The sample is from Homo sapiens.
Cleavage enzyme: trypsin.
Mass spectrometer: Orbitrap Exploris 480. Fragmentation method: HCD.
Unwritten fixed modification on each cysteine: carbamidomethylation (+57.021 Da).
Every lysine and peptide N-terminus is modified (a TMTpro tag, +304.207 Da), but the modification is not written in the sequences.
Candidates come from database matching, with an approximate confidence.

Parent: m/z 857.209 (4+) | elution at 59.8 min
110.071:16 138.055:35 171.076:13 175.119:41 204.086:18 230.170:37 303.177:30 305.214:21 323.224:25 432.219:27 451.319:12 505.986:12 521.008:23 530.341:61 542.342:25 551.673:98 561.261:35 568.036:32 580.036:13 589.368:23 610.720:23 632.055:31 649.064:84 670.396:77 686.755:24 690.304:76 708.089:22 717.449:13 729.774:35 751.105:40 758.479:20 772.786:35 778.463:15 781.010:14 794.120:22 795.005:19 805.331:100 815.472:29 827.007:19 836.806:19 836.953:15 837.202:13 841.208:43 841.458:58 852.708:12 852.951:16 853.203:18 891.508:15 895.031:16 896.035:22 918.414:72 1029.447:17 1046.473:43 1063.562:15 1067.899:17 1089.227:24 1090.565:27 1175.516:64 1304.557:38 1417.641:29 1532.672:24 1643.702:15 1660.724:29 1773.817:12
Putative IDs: {"KKM[Oxidation]QAHIQDLEEQLDEEEGAR": "99%"}
Mods: oxidation on M3
Elemental formula: C127[13C]21H244N34[15N]6O49S
Calculated monoisotopic mass: 3424.8078 Da
Matched intensity: 62%
Backbone bonds with an ion: 15 of 20
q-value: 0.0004
Source protein: Myosin-10 (MYH10, P35580)
Organism: Homo sapiens
Precursor neutral mass: 3424.807 Da
Residues whose order the peaks leave open: K1-A5, G19-A20
Marked peaks:
110.071 16 H immonium
138.055 35 n/a
171.076 13 n/a
175.119 41 y1
204.086 18 n/a
230.170 37 n/a
303.177 30 y3
305.214 21 intact tag
323.224 25 n/a
432.219 27 y4
451.319 12 n/a
505.986 12 b5+++
521.008 23 n/a
530.341 61 n/a
542.342 25 n/a
551.673 98 b6+++
561.261 35 y5
568.036 32 n/a
580.036 13 n/a
589.368 23 b7+++
610.720 23 n/a
632.055 31 b8+++
649.064 84 n/a
670.396 77 b9+++
686.755 24 n/a
690.304 76 y6
708.089 22 b10+++
717.449 13 n/a
729.774 35 n/a
751.105 40 b11+++
758.479 20 b5++
772.786 35 n/a
778.463 15 n/a
781.010 14 n/a
794.120 22 b12+++
795.005 19 n/a
805.331 100 y7
815.472 29 n/a
827.007 19 b6++
836.806 19 b13+++
836.953 15 n/a
837.202 13 n/a
841.208 43 prec-CH4SO++++
841.458 58 prec-CH4SO++++ isotope
852.708 12 prec-H2O++++
852.951 16 prec-NH3++++
853.203 18 prec-NH3++++ isotope
891.508 15 n/a
895.031 16 n/a
896.035 22 n/a
918.414 72 y8
1029.447 17 y9-NH3
1046.473 43 y9
1063.562 15 n/a
1067.899 17 n/a
1089.227 24 n/a
1090.565 27 n/a
1175.516 64 y10
1304.557 38 y11
1417.641 29 y12
1532.672 24 y13
1643.702 15 y14-NH3
1660.724 29 y14
1773.817 12 y15